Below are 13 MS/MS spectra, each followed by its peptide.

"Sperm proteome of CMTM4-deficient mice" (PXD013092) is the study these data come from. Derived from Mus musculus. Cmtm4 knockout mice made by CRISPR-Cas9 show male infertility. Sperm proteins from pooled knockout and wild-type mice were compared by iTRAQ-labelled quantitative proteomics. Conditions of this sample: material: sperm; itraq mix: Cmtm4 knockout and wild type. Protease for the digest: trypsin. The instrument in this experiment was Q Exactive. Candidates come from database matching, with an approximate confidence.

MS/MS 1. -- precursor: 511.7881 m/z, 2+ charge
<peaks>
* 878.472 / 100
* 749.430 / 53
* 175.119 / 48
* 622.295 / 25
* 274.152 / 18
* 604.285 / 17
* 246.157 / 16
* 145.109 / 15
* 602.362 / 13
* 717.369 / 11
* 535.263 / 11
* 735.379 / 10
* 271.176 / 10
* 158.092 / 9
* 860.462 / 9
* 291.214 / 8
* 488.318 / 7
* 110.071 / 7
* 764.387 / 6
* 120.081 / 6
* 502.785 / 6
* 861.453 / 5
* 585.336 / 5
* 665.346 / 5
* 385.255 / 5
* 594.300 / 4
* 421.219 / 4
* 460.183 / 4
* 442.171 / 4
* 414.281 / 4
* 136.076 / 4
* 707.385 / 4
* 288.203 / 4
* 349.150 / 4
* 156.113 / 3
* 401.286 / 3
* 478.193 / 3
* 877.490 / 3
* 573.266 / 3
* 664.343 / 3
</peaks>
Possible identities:
  [+144.1021]-EFNSLIR - confident, 99%
Chemical formula: C43[13C]3H75N12[15N]O13 | Calculated mass: 1021.5678 Da | Bond coverage: 6 of 6 | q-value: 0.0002 | Precursor neutral mass: 1021.562 Da
Ions assigned: 120.081 [imm F], 145.109 [whole tag], 158.092 [y1-NH3], 175.119 [y1], 246.157 [a1], 271.176 [y2-NH3], 274.152 [b1], 288.203 [y2], 349.150 [int. FNS], 401.286 [y3], 421.219 [b2], 488.318 [y4], 502.785 [prec-H2O 2+], 535.263 [b3], 585.336 [y5-NH3], 594.300 [a4], 602.362 [y5], 604.285 [b4-H2O], 622.295 [b4], 707.385 [a5], 717.369 [b5-H2O], 735.379 [b5], 749.430 [y6]

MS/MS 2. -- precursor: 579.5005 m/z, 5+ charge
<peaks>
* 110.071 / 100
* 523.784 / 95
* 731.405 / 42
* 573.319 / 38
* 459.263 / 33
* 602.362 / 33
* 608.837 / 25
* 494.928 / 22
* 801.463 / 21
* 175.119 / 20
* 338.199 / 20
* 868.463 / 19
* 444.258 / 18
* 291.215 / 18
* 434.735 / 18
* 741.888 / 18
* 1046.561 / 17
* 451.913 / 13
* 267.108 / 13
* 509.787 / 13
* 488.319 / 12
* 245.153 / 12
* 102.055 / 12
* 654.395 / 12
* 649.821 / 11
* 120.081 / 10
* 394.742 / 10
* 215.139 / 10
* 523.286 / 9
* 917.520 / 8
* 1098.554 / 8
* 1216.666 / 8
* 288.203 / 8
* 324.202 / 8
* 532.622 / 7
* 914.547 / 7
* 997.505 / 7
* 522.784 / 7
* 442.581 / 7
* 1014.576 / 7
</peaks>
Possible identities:
  [+144.1021]-K[+144.1021]EELEEVAHELAETEHENTVLR - confident, 99%
Chemical formula: C118[13C]6H201N33[15N]2O44 | Calculated mass: 2892.4709 Da | Bond coverage: 17 of 21 | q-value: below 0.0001 | Precursor neutral mass: 2892.466 Da
Ions assigned: 102.055 [imm E], 110.071 [imm H], 175.119 [y1], 267.108 [int. HE], 288.203 [y2], 338.199 [b3 2+], 394.742 [b4 2+], 434.735 [y7 2+], 451.913 [b9 3+], 459.263 [b5 2+], 488.319 [y4], 494.928 [b10 3+], 523.784 [b6 2+], 532.622 [b11 3+], 573.319 [b7 2+], 602.362 [y5], 608.837 [b8 2+], 649.821 [y11 2+], 731.405 [y6], 741.888 [b10 2+], 868.463 [y7], 917.520 [b5], 997.505 [y8], 1046.561 [b6], 1098.554 [y9], 1216.666 [b8]

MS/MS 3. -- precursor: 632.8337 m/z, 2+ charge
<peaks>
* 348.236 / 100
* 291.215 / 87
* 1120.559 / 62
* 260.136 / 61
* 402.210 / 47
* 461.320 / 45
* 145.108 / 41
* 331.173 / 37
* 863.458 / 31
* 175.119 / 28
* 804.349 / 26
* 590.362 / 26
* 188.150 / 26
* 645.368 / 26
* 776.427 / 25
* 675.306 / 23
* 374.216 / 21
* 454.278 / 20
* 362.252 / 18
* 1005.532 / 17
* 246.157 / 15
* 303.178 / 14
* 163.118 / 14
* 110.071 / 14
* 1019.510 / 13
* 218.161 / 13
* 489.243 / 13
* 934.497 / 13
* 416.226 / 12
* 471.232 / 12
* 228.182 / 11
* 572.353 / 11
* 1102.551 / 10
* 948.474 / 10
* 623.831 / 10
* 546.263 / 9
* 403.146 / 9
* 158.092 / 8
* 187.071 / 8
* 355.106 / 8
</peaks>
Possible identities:
  [+144.1021]-DAASGEEIGK[+144.1021] - confident, 99%
Chemical formula: C47[13C]6H89N13[15N]2O20 | Calculated mass: 1263.6550 Da | Bond coverage: 9 of 9 | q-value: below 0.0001 | Precursor neutral mass: 1263.653 Da
Ions assigned: 145.108 [whole tag], 187.071 [int. GE], 260.136 [b1], 291.215 [y1], 303.178 [a2], 331.173 [b2], 348.236 [y2], 374.216 [a3], 402.210 [b3], 403.146 [int. SGEE], 461.320 [y3], 471.232 [b4-H2O], 489.243 [b4], 546.263 [b5], 572.353 [y4-H2O], 590.362 [y4], 623.831 [prec-H2O 2+], 675.306 [b6], 776.427 [y6], 804.349 [b7], 863.458 [y7], 934.497 [y8], 1005.532 [y9]

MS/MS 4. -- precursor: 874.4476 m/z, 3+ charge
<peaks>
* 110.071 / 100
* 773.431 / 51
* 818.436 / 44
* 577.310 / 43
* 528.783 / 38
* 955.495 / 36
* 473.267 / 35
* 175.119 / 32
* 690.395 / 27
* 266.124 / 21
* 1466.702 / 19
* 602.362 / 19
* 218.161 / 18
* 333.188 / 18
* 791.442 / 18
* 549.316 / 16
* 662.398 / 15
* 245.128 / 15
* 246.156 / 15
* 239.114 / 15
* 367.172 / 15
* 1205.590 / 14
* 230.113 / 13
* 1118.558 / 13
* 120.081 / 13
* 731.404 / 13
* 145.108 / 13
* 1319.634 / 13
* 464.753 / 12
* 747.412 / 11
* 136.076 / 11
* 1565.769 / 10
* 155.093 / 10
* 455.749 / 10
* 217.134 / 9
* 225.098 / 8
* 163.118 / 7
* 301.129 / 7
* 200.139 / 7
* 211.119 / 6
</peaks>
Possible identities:
  [+144.1021]-TSPFLTHQVFNSYHSETNLVR - confident, 99%
Chemical formula: C115[13C]3H177N32[15N]O35 | Calculated mass: 2620.3156 Da | Bond coverage: 16 of 20 | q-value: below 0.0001 | Precursor neutral mass: 2620.321 Da
Ions assigned: 110.071 [imm H], 120.081 [imm F], 136.076 [imm Y], 145.108 [whole tag], 175.119 [y1], 211.119 [int. TH-CO], 217.134 [int. PF-CO], 218.161 [a1], 225.098 [int. HS], 239.114 [int. TH], 245.128 [int. PF], 246.156 [b1], 266.124 [int. HQ], 301.129 [int. YH], 333.188 [b2], 367.172 [int. THQ], 455.749 [b7-H2O 2+], 464.753 [b7 2+], 528.783 [b8 2+], 549.316 [a4], 577.310 [b4], 602.362 [y5], 662.398 [a5], 690.395 [b5], 731.404 [y6], 773.431 [b6-H2O], 791.442 [b6], 818.436 [y7], 955.495 [y8], 1118.558 [y9], 1205.590 [y10], 1319.634 [y11], 1466.702 [y12], 1565.769 [y13]

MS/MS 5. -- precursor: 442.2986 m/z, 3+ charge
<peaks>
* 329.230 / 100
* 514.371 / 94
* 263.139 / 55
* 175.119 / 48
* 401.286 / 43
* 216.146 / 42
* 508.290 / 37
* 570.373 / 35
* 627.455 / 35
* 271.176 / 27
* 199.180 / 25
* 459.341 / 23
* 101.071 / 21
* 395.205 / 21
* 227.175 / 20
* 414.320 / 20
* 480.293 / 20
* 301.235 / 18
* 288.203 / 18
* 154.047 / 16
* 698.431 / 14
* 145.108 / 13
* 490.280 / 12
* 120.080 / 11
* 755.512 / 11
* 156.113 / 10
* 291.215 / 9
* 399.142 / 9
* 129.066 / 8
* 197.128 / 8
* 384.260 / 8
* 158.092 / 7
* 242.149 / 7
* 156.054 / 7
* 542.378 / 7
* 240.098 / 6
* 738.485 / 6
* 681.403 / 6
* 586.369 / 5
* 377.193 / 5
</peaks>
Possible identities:
  [+144.1021]-AILQQILLLR - confident, 99%
Chemical formula: C59[13C]3H113N16[15N]O14 | Calculated mass: 1323.8724 Da | Bond coverage: 8 of 9 | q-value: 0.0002 | Precursor neutral mass: 1323.874 Da
Ions assigned: 101.071 [imm Q], 145.108 [whole tag], 158.092 [y1-NH3], 175.119 [y1], 199.180 [int. IL-CO], 216.146 [b1], 227.175 [int. IL], 242.149 [int. LQ], 271.176 [y2-NH3], 288.203 [y2], 301.235 [a2], 329.230 [b2], 384.260 [y3-NH3], 401.286 [y3], 414.320 [a3], 514.371 [y4], 542.378 [a4], 570.373 [b4], 627.455 [y5], 681.403 [b5-NH3], 698.431 [b5], 738.485 [y6-NH3], 755.512 [y6]

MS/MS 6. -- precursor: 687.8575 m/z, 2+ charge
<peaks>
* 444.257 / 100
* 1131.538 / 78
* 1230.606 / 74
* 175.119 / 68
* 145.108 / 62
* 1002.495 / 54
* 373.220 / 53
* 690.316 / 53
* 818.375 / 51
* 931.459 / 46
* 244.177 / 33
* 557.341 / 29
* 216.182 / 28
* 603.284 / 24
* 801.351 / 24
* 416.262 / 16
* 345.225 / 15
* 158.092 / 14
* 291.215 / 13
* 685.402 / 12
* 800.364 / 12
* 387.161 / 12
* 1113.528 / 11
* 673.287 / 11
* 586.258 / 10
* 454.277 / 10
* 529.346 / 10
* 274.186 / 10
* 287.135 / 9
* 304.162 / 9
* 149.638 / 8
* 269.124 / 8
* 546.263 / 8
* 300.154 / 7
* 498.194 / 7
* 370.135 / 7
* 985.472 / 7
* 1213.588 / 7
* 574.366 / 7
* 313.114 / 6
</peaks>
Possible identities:
  [+144.1021]-VEALQSGGGQER - confident, 99%
Chemical formula: C53[13C]3H95N18[15N]O21 | Calculated mass: 1373.7021 Da | Bond coverage: 9 of 11 | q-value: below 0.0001 | Precursor neutral mass: 1373.700 Da
Ions assigned: 145.108 [whole tag], 158.092 [y1-NH3], 175.119 [y1], 216.182 [a1], 244.177 [b1], 287.135 [y2-NH3], 304.162 [y2], 345.225 [a2], 373.220 [b2], 416.262 [a3], 444.257 [b3], 529.346 [a4], 546.263 [y5], 557.341 [b4], 586.258 [y6-NH3], 603.284 [y6], 673.287 [y7-NH3], 685.402 [b5], 690.316 [y7], 800.364 [y8-H2O], 801.351 [y8-NH3], 818.375 [y8], 931.459 [y9], 985.472 [y10-NH3], 1002.495 [y10], 1113.528 [y11-H2O], 1131.538 [y11]

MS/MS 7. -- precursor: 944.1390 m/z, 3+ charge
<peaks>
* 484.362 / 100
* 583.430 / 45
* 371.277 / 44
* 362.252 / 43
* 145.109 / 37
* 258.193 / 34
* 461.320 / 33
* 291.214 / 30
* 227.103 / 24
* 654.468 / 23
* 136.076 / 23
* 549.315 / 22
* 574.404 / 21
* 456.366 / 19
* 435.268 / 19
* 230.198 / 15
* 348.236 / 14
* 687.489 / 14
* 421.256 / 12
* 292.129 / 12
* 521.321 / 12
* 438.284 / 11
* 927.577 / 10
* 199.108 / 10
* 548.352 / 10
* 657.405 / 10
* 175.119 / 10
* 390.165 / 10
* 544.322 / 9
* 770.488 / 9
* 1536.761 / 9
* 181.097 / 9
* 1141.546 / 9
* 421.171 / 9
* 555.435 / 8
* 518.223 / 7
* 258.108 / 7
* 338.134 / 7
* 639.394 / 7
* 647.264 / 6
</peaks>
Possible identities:
  [+144.1021]-LYQPEYQEVSTEEQREEISGK[+144.1021] - probable, 90%
Chemical formula: C117[13C]6H192N30[15N]2O44 | Calculated mass: 2829.3912 Da | Bond coverage: 8 of 20 | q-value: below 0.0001 | Precursor neutral mass: 2829.395 Da
Ions assigned: 136.076 [imm Y], 145.109 [whole tag], 230.198 [a1], 258.193 [b1], 291.214 [y1], 348.236 [y2], 390.165 [int. PEY], 421.171 [int. EYQ], 421.256 [b2], 435.268 [y3], 518.223 [int. YQPE], 521.321 [a3], 548.352 [y4], 549.315 [b3], 647.264 [int. PEYQE], 1141.546 [y18 2+], 1536.761 [y12]

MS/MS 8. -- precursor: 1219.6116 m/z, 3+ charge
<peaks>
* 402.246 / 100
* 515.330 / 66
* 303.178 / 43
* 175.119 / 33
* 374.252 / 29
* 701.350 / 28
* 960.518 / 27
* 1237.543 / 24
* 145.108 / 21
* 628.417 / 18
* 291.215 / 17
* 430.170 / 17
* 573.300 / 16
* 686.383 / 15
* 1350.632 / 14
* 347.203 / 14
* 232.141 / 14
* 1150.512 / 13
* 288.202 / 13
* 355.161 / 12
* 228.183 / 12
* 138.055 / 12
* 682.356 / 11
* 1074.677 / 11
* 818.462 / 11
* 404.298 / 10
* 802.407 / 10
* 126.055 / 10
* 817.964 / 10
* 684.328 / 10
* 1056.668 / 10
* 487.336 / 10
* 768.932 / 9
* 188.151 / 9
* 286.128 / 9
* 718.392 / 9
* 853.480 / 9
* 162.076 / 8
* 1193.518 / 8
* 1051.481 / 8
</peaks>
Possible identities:
  [+144.1021]-SAVLISSK[+144.1021]PGC[+57.0215]FVAGADINMLSSC[+57.0215]TTPQEATR - probable, 90%
Chemical formula: C149[13C]6H258N42[15N]2O51S3 | Calculated mass: 3655.8252 Da | Bond coverage: 15 of 31 | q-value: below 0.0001 | Precursor neutral mass: 3655.813 Da
Ions assigned: 145.108 [whole tag], 175.119 [y1], 232.141 [b1], 303.178 [b2], 347.203 [y3], 355.161 [int. PQE], 374.252 [a3], 402.246 [b3], 487.336 [a4], 515.330 [b4], 628.417 [b5], 684.328 [y6-NH3], 686.383 [b11-NH3 2+], 701.350 [y6], 802.407 [y7], 817.964 [b13 2+], 818.462 [b13 2+ 13C], 853.480 [b14 2+], 1056.668 [b8-H2O], 1074.677 [b8], 1150.512 [y10], 1237.543 [y11], 1350.632 [y12]

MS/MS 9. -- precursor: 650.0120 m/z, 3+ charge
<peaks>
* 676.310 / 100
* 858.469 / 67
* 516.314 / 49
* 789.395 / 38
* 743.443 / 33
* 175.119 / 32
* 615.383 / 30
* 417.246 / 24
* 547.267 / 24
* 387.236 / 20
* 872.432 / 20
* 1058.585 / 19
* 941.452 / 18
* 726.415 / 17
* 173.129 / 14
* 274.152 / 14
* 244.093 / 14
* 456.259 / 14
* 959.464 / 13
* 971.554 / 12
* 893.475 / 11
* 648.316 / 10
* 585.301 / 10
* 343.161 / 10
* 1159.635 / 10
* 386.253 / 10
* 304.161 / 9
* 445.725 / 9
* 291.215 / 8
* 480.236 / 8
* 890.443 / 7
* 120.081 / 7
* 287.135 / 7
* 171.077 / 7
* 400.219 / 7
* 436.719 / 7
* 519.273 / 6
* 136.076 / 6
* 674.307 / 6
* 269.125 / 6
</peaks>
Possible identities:
  [+144.1021]-EIC[+57.0215]ELTSIDQVVLER - confident, 99%
Chemical formula: C80[13C]3H142N21[15N]O29S | Calculated mass: 1947.0105 Da | Bond coverage: 14 of 14 | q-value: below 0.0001 | Precursor neutral mass: 1947.014 Da
Ions assigned: 175.119 [y1], 244.093 [int. DQ], 274.152 [b1], 287.135 [y2-NH3], 304.161 [y2], 343.161 [int. DQV], 387.236 [b2], 400.219 [y3-NH3], 417.246 [y3], 516.314 [y4], 519.273 [a3], 547.267 [b3], 615.383 [y5], 648.316 [a4], 676.310 [b4], 726.415 [y6-NH3], 743.443 [y6], 789.395 [b5], 858.469 [y7], 872.432 [b6-H2O], 890.443 [b6], 959.464 [b7-H2O], 971.554 [y8], 1058.585 [y9], 1159.635 [y10]

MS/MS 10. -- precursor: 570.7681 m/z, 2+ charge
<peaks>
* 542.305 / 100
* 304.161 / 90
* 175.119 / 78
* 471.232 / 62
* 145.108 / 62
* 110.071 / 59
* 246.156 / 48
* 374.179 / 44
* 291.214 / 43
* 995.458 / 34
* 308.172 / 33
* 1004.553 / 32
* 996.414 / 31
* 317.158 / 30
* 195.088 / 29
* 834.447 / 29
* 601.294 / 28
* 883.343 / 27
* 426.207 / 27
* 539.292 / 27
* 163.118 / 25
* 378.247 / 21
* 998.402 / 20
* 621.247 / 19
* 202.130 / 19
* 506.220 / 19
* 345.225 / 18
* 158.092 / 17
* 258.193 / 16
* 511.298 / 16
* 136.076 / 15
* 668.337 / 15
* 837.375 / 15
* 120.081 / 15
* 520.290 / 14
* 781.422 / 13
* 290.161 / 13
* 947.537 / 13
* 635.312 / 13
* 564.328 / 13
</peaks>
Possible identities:
  [+144.1021]-LFDDSDER - confident, 99%
Chemical formula: C45[13C]3H73N12[15N]O19 | Calculated mass: 1139.5217 Da | Bond coverage: 5 of 7 | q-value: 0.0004 | Precursor neutral mass: 1139.522 Da
Ions assigned: 120.081 [imm F], 145.108 [whole tag], 158.092 [y1-NH3], 175.119 [y1], 258.193 [b1], 304.161 [y2], 506.220 [y4], 520.290 [b3], 621.247 [y5], 635.312 [b4], 837.375 [b6], 883.343 [y7]

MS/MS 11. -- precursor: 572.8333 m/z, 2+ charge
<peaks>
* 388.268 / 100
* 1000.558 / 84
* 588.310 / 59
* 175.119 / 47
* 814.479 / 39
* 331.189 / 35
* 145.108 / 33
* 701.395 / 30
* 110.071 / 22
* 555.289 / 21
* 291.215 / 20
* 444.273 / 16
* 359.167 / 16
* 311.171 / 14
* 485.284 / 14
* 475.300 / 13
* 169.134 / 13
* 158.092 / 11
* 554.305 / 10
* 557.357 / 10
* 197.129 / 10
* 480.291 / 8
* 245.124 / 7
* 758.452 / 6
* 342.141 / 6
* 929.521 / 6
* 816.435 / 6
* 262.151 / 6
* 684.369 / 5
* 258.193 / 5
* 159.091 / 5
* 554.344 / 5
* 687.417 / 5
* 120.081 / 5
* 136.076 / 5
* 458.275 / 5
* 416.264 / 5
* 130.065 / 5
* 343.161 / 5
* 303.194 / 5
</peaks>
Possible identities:
  [+144.1021]-WILPSSAAR - confident, 98%
Chemical formula: C50[13C]3H85N14[15N]O13 | Calculated mass: 1143.6522 Da | Bond coverage: 4 of 8 | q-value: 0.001 | Precursor neutral mass: 1143.652 Da
Ions assigned: 145.108 [whole tag], 158.092 [y1-NH3], 159.091 [imm W], 175.119 [y1], 303.194 [a1], 331.189 [b1], 343.161 [int. PSSA], 444.273 [b2], 557.357 [b3], 588.310 [y6], 684.369 [y7-NH3], 701.395 [y7], 814.479 [y8]

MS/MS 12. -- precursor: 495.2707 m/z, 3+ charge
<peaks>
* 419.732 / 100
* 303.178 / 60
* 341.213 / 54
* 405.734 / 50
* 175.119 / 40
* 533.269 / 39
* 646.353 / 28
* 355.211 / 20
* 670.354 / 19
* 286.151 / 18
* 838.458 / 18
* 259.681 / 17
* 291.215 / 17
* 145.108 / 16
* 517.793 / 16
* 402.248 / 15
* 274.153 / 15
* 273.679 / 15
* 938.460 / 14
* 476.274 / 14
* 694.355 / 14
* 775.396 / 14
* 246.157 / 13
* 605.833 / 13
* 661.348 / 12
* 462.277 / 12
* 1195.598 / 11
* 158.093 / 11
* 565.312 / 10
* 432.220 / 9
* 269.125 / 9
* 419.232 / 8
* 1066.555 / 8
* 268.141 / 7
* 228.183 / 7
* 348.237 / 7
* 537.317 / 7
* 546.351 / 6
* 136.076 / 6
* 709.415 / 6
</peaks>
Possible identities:
  [+144.1021]-EK[+144.1021]YEITEQR - confident, 99%
Chemical formula: C59[13C]6H106N16[15N]2O21 | Calculated mass: 1482.7922 Da | Bond coverage: 8 of 8 | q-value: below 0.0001 | Precursor neutral mass: 1482.790 Da
Ions assigned: 136.076 [imm Y], 145.108 [whole tag], 158.093 [y1-NH3], 175.119 [y1], 246.157 [a1], 273.679 [b2 2+], 274.153 [b1], 286.151 [y2-NH3], 303.178 [y2], 355.211 [b3 2+], 419.732 [b4 2+], 432.220 [y3], 476.274 [b5 2+], 517.793 [b6-H2O 2+], 533.269 [y4], 546.351 [b2], 565.312 [int. K[+144.1021]YE], 605.833 [y8 2+], 646.353 [y5], 709.415 [b3], 775.396 [y6], 838.458 [b4], 938.460 [y7]

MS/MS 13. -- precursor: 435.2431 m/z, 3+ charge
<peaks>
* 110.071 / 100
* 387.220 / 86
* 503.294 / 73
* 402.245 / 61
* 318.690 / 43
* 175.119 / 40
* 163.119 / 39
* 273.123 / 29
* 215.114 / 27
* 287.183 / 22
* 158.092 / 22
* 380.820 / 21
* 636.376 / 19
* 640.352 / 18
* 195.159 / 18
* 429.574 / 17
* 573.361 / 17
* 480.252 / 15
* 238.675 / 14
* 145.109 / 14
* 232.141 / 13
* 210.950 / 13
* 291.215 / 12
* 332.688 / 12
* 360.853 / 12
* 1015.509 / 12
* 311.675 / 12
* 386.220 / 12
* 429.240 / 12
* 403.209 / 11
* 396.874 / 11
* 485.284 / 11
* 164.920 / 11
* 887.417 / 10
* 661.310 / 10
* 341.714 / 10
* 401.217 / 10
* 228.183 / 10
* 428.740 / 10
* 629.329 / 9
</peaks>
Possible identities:
  [+144.1021]-K[+144.1021]SC[+57.0215]HTGLGR - confident, 99%
Chemical formula: C48[13C]6H94N18[15N]2O15S | Calculated mass: 1302.7070 Da | Bond coverage: 7 of 8 | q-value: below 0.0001 | Precursor neutral mass: 1302.707 Da
Ions assigned: 110.071 [imm H], 145.109 [whole tag], 158.092 [y1-NH3], 175.119 [y1], 215.114 [y2-NH3], 232.141 [y2], 311.675 [y6-H2O 2+], 332.688 [b3 2+], 401.217 [b4 2+], 402.245 [y4], 429.240 [prec-H2O 3+], 429.574 [prec-H2O 3+ 13C], 480.252 [b6 2+], 485.284 [y5-H2O], 503.294 [y5], 636.376 [a3], 640.352 [y6], 887.417 [y8]